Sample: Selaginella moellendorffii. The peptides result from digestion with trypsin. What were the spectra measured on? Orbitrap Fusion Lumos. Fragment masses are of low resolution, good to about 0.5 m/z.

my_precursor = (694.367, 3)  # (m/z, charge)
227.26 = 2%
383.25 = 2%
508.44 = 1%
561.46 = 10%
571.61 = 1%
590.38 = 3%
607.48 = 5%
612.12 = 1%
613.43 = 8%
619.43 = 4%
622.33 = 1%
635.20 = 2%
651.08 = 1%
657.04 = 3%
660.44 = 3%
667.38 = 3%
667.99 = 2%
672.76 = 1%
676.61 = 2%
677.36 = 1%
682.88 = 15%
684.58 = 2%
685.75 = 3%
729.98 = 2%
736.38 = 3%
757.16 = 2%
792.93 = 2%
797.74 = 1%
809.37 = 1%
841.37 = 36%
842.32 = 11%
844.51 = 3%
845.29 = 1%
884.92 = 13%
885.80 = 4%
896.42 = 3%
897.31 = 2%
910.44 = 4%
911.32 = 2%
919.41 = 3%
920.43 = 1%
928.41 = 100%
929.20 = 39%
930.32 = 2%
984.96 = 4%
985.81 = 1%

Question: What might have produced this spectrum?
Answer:
#1 LLSSPLTM[Oxidation]ASWGDVVHVPR, 0.99

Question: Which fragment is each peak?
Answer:
928.41 y17++
841.37 y15++ or b8-H2O+
884.92 y16++
613.43 y17-NH3+++ or y17-H2O+++
607.48 y5+
896.42 b17-H2O++

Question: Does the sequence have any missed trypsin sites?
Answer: No missed cleavages.

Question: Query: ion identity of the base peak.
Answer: The ion y17++ gives the peak at m/z 928.41; it corresponds to the last 17 residues (SSPLTMASWGDVVHVPR), charge 2+.